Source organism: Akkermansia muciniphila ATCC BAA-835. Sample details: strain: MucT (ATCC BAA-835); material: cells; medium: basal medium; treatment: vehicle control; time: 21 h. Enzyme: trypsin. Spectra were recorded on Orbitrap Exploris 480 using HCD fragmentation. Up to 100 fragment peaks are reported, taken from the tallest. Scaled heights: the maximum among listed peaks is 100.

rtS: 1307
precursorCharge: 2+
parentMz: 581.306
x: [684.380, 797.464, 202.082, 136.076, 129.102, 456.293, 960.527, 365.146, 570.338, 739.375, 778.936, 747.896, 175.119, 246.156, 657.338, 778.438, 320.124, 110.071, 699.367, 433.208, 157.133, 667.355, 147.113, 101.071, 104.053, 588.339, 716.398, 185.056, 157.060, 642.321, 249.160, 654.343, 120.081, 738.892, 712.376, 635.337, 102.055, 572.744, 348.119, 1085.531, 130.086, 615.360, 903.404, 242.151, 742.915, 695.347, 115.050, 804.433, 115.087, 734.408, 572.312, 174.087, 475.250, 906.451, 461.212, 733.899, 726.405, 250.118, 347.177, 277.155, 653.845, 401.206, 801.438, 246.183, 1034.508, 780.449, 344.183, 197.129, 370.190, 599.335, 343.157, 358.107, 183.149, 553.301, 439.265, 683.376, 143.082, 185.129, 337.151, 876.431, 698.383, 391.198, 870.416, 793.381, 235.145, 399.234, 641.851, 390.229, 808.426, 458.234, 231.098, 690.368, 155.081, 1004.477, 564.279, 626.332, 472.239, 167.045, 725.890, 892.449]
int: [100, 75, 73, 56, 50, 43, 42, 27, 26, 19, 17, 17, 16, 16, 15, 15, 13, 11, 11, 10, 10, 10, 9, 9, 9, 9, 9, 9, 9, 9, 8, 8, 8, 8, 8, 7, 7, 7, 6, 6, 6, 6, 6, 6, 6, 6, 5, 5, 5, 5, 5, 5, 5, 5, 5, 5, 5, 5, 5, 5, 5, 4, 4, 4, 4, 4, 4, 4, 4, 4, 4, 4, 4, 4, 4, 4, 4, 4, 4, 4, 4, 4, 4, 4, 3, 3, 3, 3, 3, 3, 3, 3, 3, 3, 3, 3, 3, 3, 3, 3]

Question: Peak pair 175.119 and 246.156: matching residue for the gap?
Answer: Observed difference: 71.037. Matching residue: alanine (A). Residue mass: 71.037.

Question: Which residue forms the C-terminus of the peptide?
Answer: R = arginine.

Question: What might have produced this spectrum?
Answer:
- SNYLNNPIAR, 99%

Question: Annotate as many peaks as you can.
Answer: 136.08: imm. Y, 157.13: internal IA-CO, 174.09: a2, 175.12: y1, 185.06: b2-NH3, 185.13: internal IA, 202.08: b2, 246.16: y2, 277.16: y5-NH3 2+, 337.15: a3, 348.12: b3-NH3, 365.15: b3, 391.20: internal NYL, 399.23: y7 2+, 439.27: y4-NH3, 456.29: y4, 570.34: y5, 667.36: y6-NH3, 684.38: y6, 797.46: y7, 960.53: y8

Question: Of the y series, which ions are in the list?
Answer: y1, y2, y4, y5, y6, y7 and y8.

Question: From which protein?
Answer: Helicase domain protein (Amuc_1519, B2ULF3), residues 308 to 317.